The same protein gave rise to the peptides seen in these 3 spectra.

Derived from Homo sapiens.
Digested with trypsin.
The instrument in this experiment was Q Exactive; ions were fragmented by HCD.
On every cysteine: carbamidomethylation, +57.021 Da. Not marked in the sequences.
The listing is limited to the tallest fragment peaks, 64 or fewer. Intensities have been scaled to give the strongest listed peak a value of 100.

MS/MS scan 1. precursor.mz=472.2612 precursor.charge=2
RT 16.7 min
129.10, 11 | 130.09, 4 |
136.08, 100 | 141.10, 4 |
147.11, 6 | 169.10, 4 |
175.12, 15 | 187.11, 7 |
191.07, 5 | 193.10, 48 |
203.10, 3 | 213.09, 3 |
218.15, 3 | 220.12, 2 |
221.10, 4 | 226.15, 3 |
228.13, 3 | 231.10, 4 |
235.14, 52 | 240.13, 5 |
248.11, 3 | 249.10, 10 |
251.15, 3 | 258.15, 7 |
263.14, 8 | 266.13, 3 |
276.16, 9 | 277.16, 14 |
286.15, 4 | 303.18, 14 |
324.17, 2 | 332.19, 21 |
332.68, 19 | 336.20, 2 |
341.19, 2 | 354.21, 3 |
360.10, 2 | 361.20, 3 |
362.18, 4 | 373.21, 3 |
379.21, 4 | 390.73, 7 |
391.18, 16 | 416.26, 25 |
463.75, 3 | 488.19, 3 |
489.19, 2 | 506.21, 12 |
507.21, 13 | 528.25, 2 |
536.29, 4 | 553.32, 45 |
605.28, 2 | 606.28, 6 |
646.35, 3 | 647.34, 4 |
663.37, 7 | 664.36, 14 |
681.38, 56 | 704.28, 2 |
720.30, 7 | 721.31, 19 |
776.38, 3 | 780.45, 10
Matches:
1. YVQHLQR, 0.99
Peaks accounted for:
immonium Y	136.08
y1	175.12
internal VQ	228.13
a2	235.14
internal HL	251.15
b2	263.14
internal QH	266.13
y4++	277.16
y2-NH3	286.15
y2	303.18
y5-NH3++	332.68
y5++	341.19
internal QHL	379.21
y6++	390.73
y3	416.26
parent-NH3++	463.75
b4	528.25
y4-NH3	536.29
y4	553.32
y5-NH3	664.36
y5	681.38
y6	780.45

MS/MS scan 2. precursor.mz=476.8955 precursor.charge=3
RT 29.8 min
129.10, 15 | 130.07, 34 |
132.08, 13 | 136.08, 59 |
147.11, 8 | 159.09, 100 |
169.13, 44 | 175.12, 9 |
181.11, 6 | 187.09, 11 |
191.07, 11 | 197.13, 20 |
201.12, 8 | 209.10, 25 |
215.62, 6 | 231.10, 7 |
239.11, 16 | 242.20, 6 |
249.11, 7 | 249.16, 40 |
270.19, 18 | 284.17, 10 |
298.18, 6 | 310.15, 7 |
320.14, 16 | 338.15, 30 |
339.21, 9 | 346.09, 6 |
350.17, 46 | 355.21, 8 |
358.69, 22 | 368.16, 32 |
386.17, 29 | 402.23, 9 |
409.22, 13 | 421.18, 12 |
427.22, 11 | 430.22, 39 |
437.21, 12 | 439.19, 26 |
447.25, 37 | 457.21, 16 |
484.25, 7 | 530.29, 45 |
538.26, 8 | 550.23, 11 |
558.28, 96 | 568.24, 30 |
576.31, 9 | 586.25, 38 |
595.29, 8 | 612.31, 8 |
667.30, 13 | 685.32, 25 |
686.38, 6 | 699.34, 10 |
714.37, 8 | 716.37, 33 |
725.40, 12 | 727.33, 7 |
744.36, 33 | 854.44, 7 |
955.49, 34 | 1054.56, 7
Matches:
1. RLCQWVEAHTE, 0.99
Peaks accounted for:
immonium W	159.09
internal AH-CO	181.11
internal AH	209.10
b3++	215.62
y2-H2O	231.10
internal HT	239.11
a2	242.20
y2	249.11
b2	270.19
internal AHT	310.15
internal EAH-H2O	320.14
internal EAH	338.15
y3-H2O	368.16
y3	386.17
a3	402.23
b3	430.22
internal VEAH	437.21
y4-H2O	439.19
y4	457.21
a4	530.29
b4	558.28
y5-H2O	568.24
y5	586.25
y6-H2O	667.30
y6	685.32
a5	716.37
b5	744.36
Further peaks fit a co-eluting peptide: IYPVTEIQEAHK/3 at m/z 476.59, with y1 147.11, y2 284.17, y3 355.21, y4 484.25, y5 612.31, y6 725.40, y7 854.44, y8 955.49, y9 1054.56

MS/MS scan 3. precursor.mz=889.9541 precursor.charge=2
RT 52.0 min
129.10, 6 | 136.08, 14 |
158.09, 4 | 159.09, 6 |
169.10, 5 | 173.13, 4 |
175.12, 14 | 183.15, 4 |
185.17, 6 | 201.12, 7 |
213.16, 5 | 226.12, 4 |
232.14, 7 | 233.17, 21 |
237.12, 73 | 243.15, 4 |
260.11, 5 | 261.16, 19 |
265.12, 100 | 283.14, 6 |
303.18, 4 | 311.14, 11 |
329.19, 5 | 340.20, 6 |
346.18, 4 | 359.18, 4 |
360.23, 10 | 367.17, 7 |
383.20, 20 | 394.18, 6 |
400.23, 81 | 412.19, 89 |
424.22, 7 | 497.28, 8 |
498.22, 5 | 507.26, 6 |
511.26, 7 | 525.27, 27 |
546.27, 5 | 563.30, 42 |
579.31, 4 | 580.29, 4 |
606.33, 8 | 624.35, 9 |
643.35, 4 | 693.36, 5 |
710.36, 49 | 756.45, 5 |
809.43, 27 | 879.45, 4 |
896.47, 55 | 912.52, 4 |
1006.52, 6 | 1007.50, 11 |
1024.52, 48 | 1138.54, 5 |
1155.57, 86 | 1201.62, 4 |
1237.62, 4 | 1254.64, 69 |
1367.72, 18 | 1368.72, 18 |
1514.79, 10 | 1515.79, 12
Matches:
1. TYFIVMQSVFYPAGR, 0.99
Peaks accounted for:
immonium Y	136.08
y1-NH3	158.09
internal PA	169.10
y1	175.12
internal IV-CO	185.17
internal IV	213.16
internal PAG	226.12
y2	232.14
internal FI-CO	233.17
a2	237.12
internal MQ	260.11
internal FI	261.16
b2	265.12
internal YF-CO	283.14
y3	303.18
internal YF	311.14
internal VMQ	359.18
internal FIV	360.23
y4-NH3	383.20
b3-H2O	394.18
y4	400.23
b3	412.19
internal YFI	424.22
a4	497.28
b4-H2O	507.26
b4	525.27
y5-NH3	546.27
y5	563.30
b5-H2O	606.33
y6	710.36
y7	809.43
y8	896.47
y9-H2O	1006.52
y9-NH3	1007.50
y9	1024.52
y10-NH3	1138.54
y10	1155.57
y11-NH3	1237.62
y11	1254.64
y12	1367.72
y12 iso1	1368.72
y13	1514.79
y13 iso1	1515.79

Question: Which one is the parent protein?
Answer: Phosphatidylinositol 4-phosphate 5-kinase-like protein 1 (PIP5KL1, Q5T9C9).

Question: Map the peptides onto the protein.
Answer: YVQHLQR (170-176), TYFIVMQSVFYPAGR (199-213), RLCQWVEAHTE (384-394).

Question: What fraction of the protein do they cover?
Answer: 33 of 394 residues; coverage 8%.